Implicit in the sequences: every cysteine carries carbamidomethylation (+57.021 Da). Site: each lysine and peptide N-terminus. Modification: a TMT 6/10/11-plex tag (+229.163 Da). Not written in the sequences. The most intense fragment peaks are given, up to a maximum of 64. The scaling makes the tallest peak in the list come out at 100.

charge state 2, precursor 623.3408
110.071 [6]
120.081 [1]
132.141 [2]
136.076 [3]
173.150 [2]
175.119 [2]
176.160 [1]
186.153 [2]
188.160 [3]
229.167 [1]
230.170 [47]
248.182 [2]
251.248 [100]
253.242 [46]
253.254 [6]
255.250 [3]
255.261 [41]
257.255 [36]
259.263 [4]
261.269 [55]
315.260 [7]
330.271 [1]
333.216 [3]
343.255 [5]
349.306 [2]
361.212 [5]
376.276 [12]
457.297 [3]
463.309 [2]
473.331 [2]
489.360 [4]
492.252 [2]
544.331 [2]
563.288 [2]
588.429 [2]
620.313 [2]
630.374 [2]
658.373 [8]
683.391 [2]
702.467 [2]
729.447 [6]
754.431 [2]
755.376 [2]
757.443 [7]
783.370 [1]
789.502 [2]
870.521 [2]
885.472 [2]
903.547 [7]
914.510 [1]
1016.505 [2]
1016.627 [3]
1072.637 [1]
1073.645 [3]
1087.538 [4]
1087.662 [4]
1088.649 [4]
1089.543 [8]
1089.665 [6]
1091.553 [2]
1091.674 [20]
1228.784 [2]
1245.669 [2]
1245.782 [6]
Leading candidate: MMAGYSK (prob. 90%)
Modified residues: only the fixed ones
Theoretical neutral mass: 1244.6663 Da
Precursor error: +0.6 ppm
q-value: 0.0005
Precursor neutral mass: 1244.667 Da
Stretches of unproven order: none
Annotated peaks:
110.071 [6] "none"
120.081 [1] "none"
132.141 [2] "none"
136.076 [3] "immonium Y"
173.150 [2] "none"
175.119 [2] "none"
176.160 [1] "none"
186.153 [2] "none"
188.160 [3] "none"
229.167 [1] "none"
230.170 [47] "cleaved tag"
248.182 [2] "none"
251.248 [100] "none"
253.242 [46] "none"
253.254 [6] "none"
255.250 [3] "none"
255.261 [41] "none"
257.255 [36] "none"
259.263 [4] "none"
261.269 [55] "none"
315.260 [7] "none"
330.271 [1] "none"
333.216 [3] "a1"
343.255 [5] "none"
349.306 [2] "none"
361.212 [5] "b1"
376.276 [12] "y1"
457.297 [3] "none"
463.309 [2] "y2"
473.331 [2] "none"
489.360 [4] "none"
492.252 [2] "b2"
544.331 [2] "none"
563.288 [2] "b3"
588.429 [2] "none"
620.313 [2] "b4"
630.374 [2] "none"
658.373 [8] "none"
683.391 [2] "y4"
702.467 [2] "none"
729.447 [6] "none"
754.431 [2] "y5"
755.376 [2] "a5"
757.443 [7] "none"
783.370 [1] "b5"
789.502 [2] "none"
870.521 [2] "none"
885.472 [2] "y6"
903.547 [7] "none"
914.510 [1] "none"
1016.505 [2] "none"
1016.627 [3] "none"
1072.637 [1] "none"
1073.645 [3] "none"
1087.538 [4] "none"
1087.662 [4] "none"
1088.649 [4] "none"
1089.543 [8] "none"
1089.665 [6] "none"
1091.553 [2] "none"
1091.674 [20] "none"
1228.784 [2] "none"
1245.669 [2] "p"
1245.782 [6] "none"
Likely also present: LNSNVIK, 2+, precursor 623.40. Ions: b2 457.297, y2 489.360, b3 544.331, y3 588.429, b4 658.373, y4 702.467, b5 757.443, y5 789.502, b6 870.521, y6 903.547

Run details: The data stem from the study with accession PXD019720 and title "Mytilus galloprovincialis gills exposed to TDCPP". The sample under study is from Mytilus galloprovincialis. Protease: trypsin. Spectra were acquired on LTQ Orbitrap Elite.